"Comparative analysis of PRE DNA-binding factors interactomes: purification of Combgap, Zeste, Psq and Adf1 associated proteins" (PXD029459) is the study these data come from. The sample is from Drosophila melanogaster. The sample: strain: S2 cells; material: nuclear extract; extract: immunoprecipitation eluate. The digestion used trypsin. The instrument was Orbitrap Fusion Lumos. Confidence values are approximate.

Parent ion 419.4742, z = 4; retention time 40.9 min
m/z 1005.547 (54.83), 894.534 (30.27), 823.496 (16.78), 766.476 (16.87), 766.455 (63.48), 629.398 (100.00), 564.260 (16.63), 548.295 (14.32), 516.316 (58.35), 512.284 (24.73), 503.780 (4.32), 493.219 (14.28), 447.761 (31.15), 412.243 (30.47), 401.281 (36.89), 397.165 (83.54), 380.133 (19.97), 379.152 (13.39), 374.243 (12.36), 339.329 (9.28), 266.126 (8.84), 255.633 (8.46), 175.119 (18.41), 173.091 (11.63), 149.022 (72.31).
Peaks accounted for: 175.119 y1+, 516.316 y4+, 629.398 y5+, 766.455 y6+, 412.243 y7++, 447.761 y8++, 512.284 y9++, 397.165 b3+, 1005.547 y9-H2O+, 379.152 b3-H2O+, 266.126 internal AGH
ID: C[+57.0215]VHLAAEAGHIDILR, probability 99%
Mods: carbamidomethylation on C1; Molecular formula: C72H119N23O21S; Theoretical neutral mass: 1673.8672 Da; Error: +0.3 ppm; Explained intensity: 63%; Backbone bonds with an ion: 8 of 14; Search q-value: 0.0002; Precursor neutral mass: 1673.868 Da; Residues whose order the peaks leave open: C1-H3, L4-A6, D12-L14